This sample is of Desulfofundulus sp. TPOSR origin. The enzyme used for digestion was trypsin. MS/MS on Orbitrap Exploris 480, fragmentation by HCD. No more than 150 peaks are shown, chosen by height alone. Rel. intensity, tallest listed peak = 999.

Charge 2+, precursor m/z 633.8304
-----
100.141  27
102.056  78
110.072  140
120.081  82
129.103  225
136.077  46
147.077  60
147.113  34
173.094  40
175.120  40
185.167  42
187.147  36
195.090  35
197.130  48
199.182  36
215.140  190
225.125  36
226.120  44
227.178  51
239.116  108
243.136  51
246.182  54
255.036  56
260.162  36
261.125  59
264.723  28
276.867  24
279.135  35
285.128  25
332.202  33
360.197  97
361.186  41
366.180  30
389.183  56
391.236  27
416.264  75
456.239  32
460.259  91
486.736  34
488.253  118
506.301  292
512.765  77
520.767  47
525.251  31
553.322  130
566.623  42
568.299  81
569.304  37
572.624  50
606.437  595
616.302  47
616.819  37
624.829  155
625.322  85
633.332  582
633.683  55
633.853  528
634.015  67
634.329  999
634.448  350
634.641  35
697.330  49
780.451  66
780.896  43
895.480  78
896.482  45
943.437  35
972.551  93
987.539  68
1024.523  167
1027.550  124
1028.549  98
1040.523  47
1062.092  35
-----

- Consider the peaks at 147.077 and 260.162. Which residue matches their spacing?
  It works out to 113.085, which fits leucine or isoleucine (L/I) (residue mass 113.084).

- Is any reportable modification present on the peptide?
  None.

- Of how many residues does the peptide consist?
  The peptide has 10 residues.

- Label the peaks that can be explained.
  215.140 -> a2; 1024.523 -> y8; 624.829 -> prec-H2O 2+; 110.072 -> Imm-H; 553.322 -> y4; 625.322 -> prec-NH3 2+; 895.480 -> y7; 102.056 -> a1; 512.765 -> y8 2+; 416.264 -> y3; 780.451 -> y6; 147.077 -> y1; 243.136 -> b2; 896.482 -> y7 iso1; 225.125 -> b2-H2O; 260.162 -> y2

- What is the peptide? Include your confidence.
  EIEDNIHRLQ
Estimated confidence: 99%

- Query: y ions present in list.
  y1, y2, y3, y4, y6, y7 and y8.

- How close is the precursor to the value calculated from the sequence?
  The calculated m/z equals 633.8255; accordingly, the error equals +7.8 ppm.